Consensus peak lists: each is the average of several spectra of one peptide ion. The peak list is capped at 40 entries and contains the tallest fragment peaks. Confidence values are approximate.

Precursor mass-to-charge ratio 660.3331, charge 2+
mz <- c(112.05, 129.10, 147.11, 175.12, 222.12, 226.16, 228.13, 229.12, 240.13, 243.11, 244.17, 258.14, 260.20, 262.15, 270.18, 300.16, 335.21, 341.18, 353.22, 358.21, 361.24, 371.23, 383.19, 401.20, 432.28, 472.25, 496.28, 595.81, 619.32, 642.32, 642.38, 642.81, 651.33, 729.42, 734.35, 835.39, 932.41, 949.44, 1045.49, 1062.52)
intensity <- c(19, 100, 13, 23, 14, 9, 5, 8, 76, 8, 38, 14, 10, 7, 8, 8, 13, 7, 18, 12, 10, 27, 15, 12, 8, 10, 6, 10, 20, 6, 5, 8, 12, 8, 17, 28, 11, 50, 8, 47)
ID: EKLNTDFNNPK [firm]
Modified residues: none
Elemental formula: C57H90N16O20
Explained intensity: 73%
Residues the ladder does not order: none
Identified fragments:
- y1-H2O, 129.10
- y1, 147.11
- y2-H2O, 226.16
- int. LN, 228.13
- b2-H2O, 240.13
- y2, 244.17
- b2, 258.14
- y3-NH3, 341.18
- b3-H2O, 353.22
- y3, 358.21
- b3, 371.23
- y4, 472.25
- y10++, 595.81
- y5, 619.32
- p-H2O++, 651.33
- y6, 734.35
- y7, 835.39
- y8-NH3, 932.41
- y8, 949.44
- y9-NH3, 1045.49
- y9, 1062.52

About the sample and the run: Sampled organism(s): Escherichia coli. Fragmentation was done with HCD.